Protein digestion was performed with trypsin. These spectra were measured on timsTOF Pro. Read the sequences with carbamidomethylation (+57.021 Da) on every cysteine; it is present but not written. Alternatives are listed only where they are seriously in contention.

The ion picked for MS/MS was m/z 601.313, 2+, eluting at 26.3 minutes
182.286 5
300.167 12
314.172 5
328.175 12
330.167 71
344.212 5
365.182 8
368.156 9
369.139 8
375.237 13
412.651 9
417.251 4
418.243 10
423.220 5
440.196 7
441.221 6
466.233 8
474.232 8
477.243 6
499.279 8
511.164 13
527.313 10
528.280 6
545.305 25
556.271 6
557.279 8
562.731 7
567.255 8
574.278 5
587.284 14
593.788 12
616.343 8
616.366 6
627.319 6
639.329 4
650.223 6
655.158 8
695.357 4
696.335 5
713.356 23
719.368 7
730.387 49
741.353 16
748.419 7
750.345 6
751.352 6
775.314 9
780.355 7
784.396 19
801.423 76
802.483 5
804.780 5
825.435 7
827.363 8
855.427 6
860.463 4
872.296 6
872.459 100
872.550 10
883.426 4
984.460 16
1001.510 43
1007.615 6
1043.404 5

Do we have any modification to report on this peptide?
Negative.

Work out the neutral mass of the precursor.
1200.611 Da, which is the difference m/z − 1.00728 multiplied by 2.

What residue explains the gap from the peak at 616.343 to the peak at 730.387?
The difference is 114.044, which corresponds to asparagine (N), residue mass 114.043.

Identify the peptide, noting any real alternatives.
  SLEAANAQLER, firm, 99%

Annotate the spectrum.
LEA internal = 314.172; b3 = 330.167; y3 = 417.251; y4-NH3 = 528.280; y4 = 545.305; y5 = 616.343; y6-NH3 = 713.356; y6 = 730.387; y7-NH3 = 784.396; y7 = 801.423; y8-NH3 = 855.427; y8 = 872.459; y9 = 1001.510

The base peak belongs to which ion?
That's y8 at m/z 872.459, in other words the last 8 residues (AANAQLER), charge 1+.

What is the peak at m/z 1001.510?
The ion y9 gives the peak at m/z 1001.510; it corresponds to the last 9 residues (EAANAQLER), charge 1+.

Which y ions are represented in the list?
y3, y4, y5, y6, y7, y8 and y9.

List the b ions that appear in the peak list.
b3.